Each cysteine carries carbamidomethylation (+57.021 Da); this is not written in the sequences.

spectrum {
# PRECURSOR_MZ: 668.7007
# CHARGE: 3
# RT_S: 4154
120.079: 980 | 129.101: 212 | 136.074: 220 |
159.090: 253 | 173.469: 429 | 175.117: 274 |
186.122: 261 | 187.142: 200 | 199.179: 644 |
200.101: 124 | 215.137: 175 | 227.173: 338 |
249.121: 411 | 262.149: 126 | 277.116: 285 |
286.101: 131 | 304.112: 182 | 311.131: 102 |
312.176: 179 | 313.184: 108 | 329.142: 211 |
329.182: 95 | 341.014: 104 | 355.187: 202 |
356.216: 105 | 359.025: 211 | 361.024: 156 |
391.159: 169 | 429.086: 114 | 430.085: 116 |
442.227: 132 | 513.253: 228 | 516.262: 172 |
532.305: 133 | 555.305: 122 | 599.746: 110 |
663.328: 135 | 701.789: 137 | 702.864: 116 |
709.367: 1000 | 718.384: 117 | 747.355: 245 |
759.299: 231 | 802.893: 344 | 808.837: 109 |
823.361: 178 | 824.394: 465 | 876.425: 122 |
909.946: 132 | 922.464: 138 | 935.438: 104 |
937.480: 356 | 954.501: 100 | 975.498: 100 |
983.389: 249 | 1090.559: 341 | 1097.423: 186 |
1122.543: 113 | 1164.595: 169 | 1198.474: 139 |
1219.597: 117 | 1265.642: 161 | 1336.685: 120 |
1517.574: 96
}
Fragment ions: y1 175.117, y2 312.176, y4 513.253, y6 709.367, y6^2+ 355.187, y7 824.394, y8 937.480, y11 1164.595, y12 1265.642, y13 1336.685, b2 227.173, b3 356.216, b5 555.305, y10-NH3 1090.559, a2 199.179, internal-EAQ-H2O 311.131, internal-AQI 313.184, internal-EAQ 329.142, internal-LEAQ 442.227
Leading candidate: LLEAQIATGGIIDPVNSHR
Match confidence: 99%
Modifications: none
Elemental formula: C87H146N26O28
Error: +0.1 ppm
Bonds covered: 12 of 18
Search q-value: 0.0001
Precursor neutral mass: 2003.080 Da
Order not shown by the fragments: A4-Q5, G9-I11, P14-V15, N16-S17

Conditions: Organism: Labeo rohita. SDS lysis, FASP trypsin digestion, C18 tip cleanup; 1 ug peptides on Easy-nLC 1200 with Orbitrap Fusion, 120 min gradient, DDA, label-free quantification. Sample details: material: intestine tissue; treatment: vehicle (PBS injection); time: 48 hours post infection. Digest: trypsin. The mass spectrometer used was Orbitrap Fusion, with HCD as the fragmentation method.